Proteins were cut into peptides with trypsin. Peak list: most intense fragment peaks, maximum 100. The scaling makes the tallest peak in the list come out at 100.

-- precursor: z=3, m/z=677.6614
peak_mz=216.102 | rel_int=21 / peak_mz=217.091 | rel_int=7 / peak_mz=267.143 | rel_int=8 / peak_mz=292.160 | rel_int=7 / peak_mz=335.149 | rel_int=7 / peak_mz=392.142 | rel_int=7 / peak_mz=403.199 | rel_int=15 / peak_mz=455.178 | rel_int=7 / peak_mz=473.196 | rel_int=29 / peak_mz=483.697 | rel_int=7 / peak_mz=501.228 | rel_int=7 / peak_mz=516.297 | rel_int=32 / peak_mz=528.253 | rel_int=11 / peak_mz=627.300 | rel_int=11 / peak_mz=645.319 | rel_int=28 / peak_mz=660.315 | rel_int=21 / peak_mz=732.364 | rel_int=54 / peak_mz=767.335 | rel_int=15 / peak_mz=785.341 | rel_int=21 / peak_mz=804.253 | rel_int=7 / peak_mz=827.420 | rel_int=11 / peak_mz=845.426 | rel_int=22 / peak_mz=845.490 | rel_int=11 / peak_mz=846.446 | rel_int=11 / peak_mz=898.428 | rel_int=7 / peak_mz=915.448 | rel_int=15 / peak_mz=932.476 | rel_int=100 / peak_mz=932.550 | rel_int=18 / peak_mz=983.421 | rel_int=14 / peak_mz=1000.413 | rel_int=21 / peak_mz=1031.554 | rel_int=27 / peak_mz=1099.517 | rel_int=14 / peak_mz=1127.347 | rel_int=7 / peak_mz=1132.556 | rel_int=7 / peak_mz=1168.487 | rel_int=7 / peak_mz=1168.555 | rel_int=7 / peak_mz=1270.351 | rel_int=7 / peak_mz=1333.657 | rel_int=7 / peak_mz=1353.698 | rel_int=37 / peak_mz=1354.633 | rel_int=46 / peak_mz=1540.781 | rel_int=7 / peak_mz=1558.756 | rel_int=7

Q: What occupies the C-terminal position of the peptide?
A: R, arginine.

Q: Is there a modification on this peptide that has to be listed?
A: No, none to report.

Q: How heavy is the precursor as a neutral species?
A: Using (m/z − 1.00728) × 3, the mass is 2029.962 Da.

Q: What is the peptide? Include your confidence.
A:
1. SQQEPQSNTVSLSEINNR (prob. 0.99)

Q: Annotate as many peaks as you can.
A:
403.199	y3 +NNR
516.297	y4 +I
645.319	y5 +E
732.364	y6 +S
932.476	y8 +SL
1031.554	y9 +V
1333.657	y12 +SNT
1558.756	y14 +PQ
473.196	b4
785.341	b7 +PQS
1000.413	b9 +NT
1099.517	b10 +V
915.448	y8-NH3
1540.781	y14-H2O
767.335	b7-H2O
983.421	b9-NH3

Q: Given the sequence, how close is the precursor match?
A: The error is -2.0 ppm relative to the theoretical m/z of 677.6628.